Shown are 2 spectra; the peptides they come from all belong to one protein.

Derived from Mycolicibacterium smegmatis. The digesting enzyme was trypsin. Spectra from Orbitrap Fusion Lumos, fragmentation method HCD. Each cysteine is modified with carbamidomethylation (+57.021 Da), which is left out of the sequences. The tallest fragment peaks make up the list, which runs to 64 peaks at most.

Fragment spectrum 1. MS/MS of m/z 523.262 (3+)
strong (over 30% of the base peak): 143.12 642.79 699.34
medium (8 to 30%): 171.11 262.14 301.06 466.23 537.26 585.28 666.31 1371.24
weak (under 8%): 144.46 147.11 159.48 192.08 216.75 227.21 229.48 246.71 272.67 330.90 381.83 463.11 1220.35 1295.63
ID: GLLDRFAEEAGFDK
Match confidence: almost certain, 99%
Identified fragments: 147.11 is y1 | 262.14 is y2 | 466.23 is y4 | 537.26 is y5 | 666.31 is y6 | 585.28 is y10^2 | 642.79 is y11^2 | 699.34 is y12^2 | 171.11 is b2 | 143.12 is a2

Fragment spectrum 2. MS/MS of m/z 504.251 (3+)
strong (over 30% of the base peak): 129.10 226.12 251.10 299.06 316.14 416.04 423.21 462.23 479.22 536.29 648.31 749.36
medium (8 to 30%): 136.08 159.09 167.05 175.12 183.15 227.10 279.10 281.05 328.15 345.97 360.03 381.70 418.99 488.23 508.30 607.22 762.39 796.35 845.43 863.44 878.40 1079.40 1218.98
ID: RHEIPETWGTER
Match confidence: almost certain, 99%
Identified fragments: 175.12 is y1 | 462.23 is y4 | 648.31 is y5 | 749.36 is y6 | 878.40 is y7 | 488.23 is y8^2 | 423.21 is b3 | 536.29 is b4 | 762.39 is b6 | 381.70 is b6^2 | 863.44 is b7 | 316.14 is y5-17^2 | 479.22 is y8-18^2 | 845.43 is b7-18 | 508.30 is a4 | 227.10 is PE internal | 328.15 is PET internal | 159.09 is immonium W

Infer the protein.
Uncharacterized protein (MSMEI_1229, I7F7Z3).

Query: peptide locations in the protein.
RHEIPETWGTER (42-53), GLLDRFAEEAGFDK (226-239).

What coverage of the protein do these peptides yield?
5%, that is 26 of 512 residues.